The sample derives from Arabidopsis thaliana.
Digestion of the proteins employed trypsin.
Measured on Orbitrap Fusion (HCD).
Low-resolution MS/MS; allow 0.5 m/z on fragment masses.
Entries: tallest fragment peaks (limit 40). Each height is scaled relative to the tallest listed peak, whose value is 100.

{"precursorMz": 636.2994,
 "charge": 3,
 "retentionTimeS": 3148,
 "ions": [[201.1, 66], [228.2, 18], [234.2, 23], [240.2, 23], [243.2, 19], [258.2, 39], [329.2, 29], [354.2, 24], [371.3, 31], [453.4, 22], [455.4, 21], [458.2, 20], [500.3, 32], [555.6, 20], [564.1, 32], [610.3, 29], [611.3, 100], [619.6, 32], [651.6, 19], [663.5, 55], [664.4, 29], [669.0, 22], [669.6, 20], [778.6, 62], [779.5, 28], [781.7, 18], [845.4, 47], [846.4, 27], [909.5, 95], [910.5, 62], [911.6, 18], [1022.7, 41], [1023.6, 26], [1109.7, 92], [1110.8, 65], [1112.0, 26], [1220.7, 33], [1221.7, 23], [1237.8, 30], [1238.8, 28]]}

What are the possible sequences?
AEQELVQSLMDYHESK, 0.99

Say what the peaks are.
y7 (909.5) | y9 (1109.7) | b2 (201.1) | y9 iso1 (1110.8) | y6 (778.6) | y7 iso1 (910.5) | y5 (663.5) | y8 (1022.7) | y4 (500.3) | y10²⁺ (619.6) | y10 (1237.8) | y5 iso1 (664.4) | b3 (329.2) | y6 iso1 (779.5) | y10 iso1 (1238.8) | y8 iso1 (1023.6) | y2 (234.2) | y11²⁺ (669.0) | y7²⁺ (455.4) | b4 (458.2) | y9²⁺ (555.6)

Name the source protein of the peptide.
ATP-dependent RNA helicase DEAH11, chloroplastic (At4g01020, P0CE10), residues 1461 to 1476; it is shared, with other genes numbering 3.